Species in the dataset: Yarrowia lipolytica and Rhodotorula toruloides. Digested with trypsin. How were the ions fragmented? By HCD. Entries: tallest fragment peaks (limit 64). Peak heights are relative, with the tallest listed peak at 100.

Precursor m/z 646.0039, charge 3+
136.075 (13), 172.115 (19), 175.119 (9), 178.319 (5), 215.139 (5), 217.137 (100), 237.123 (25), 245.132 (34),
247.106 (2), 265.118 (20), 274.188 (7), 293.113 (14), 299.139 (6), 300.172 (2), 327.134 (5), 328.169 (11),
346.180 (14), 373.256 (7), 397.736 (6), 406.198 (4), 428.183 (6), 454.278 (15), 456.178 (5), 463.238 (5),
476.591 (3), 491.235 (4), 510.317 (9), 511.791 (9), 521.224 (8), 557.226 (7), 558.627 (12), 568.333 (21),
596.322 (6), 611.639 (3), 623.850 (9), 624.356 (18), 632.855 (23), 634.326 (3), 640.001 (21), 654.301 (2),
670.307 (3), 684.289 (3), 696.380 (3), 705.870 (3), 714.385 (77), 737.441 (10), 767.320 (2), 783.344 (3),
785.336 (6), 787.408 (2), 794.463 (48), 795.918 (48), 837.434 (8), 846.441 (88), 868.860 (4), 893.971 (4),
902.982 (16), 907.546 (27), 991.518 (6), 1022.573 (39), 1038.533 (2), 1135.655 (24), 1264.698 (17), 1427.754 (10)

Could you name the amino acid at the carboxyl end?
That is arginine (R).

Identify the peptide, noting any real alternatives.
1. MLTYYELDLGLNHVVR - 99%

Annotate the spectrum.
| m/z | ion |
|---|---|
| 136.075 | imm(Y) |
| 175.119 | y1 |
| 215.139 | internal LT |
| 217.137 | a2 |
| 237.123 | internal TY-CO |
| 245.132 | b2 |
| 247.106 | internal TY-H2O |
| 265.118 | internal TY |
| 274.188 | y2 |
| 293.113 | internal YE |
| 299.139 | internal YY-CO |
| 327.134 | internal YY |
| 328.169 | b3-H2O |
| 346.180 | b3 |
| 373.256 | y3 |
| 397.736 | y7++ |
| 406.198 | internal YEL |
| 428.183 | internal TYY |
| 454.278 | y8++ |
| 456.178 | internal YYE |
| 491.235 | b4-H2O |
| 510.317 | y4 |
| 511.791 | y9++ |
| 521.224 | internal YELD |
| 557.226 | internal TYYE |
| 568.333 | y10++ |
| 623.850 | y11-H2O++ |
| 624.356 | y5 |
| 632.855 | y11++ |
| 640.001 | prec-H2O+++ |
| 654.301 | b5-H2O |
| 705.870 | y12-NH3++ |
| 714.385 | y12++ |
| 737.441 | y6 |
| 783.344 | b6-H2O |
| 787.408 | y13-NH3++ |
| 794.463 | y7 |
| 795.918 | y13++ |
| 837.434 | y14-H2O++ |
| 846.441 | y14++ |
| 893.971 | y15-H2O++ |
| 902.982 | y15++ |
| 907.546 | y8 |
| 1022.573 | y9 |
| 1135.655 | y10 |
| 1264.698 | y11 |
| 1427.754 | y12 |

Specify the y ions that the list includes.
y1, y2, y3, y4, y5, y6, y7, y8, y9, y10, y11, y12, y13, y14 and y15.

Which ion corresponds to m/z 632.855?
You are looking at y11++ at m/z 632.855, which corresponds to the last 11 residues (ELDLGLNHVVR), charge 2+.

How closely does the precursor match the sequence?
A theoretical m/z of 646.0047 puts the error at -1.3 ppm.

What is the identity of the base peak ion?
m/z 217.137 is due to a2, that is, the first 2 residues (ML), charge 1+, minus CO.